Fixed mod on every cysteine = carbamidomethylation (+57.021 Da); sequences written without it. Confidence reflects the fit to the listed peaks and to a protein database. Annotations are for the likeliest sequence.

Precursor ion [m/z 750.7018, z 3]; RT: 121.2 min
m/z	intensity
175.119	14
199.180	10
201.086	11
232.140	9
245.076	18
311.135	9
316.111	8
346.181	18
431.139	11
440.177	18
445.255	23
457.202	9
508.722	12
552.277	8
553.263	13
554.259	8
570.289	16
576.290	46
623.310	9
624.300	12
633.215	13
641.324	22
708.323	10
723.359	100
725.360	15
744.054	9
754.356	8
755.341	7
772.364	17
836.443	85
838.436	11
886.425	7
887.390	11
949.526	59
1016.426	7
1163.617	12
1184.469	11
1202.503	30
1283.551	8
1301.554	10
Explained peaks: {"175.119": "y1 +R", "232.140": "y2 +G", "346.181": "y3 +N", "445.255": "y4 +V", "576.290": "y5 +M", "723.359": "y6 +F", "836.443": "y7 +I", "949.526": "y8 +I", "1163.617": "y10 +DV", "457.202": "b4", "570.289": "b5 +I", "641.324": "b6 +A", "772.364": "b7 +M", "887.390": "b8 +D", "1016.426": "b9 +E", "1202.503": "b11 +AD", "1301.554": "b12 +V", "311.135": "b3-NH3", "440.177": "b4-NH3", "552.277": "b5-H2O", "553.263": "b5-NH3", "623.310": "b6-H2O", "624.300": "b6-NH3", "754.356": "b7-H2O", "755.341": "b7-NH3", "1283.551": "b12-H2O", "201.086": "int(AE)", "245.076": "int(DE)", "316.111": "int(DEA)", "431.139": "int(DEAD)"}
Potential peptides:
1. QQAEIAMDEADVIIFMVNGR, 0.99
Mods: none
Elemental formula: C96H156N26O32S2
Calculated monoisotopic mass: 2249.0820 Da
Matched intensity: 86%
Cleavages seen: 16 of 19
Protein match: GTPase Der (engA, A0ABN3ZB85)
Measured neutral mass: 2249.084 Da
Stretches of unproven order: Q1-E4

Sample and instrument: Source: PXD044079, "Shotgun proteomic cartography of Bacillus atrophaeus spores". Sample species: Bacillus atrophaeus ATCC 9372. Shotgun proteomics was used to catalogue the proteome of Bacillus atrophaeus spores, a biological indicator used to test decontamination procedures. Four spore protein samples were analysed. Sample details: strain: ATCC 9372; material: spores; extract: SDS-PAGE single band, trypsin digest. Proteins were proteolysed with trypsin. The instrument in this experiment was Q Exactive HF.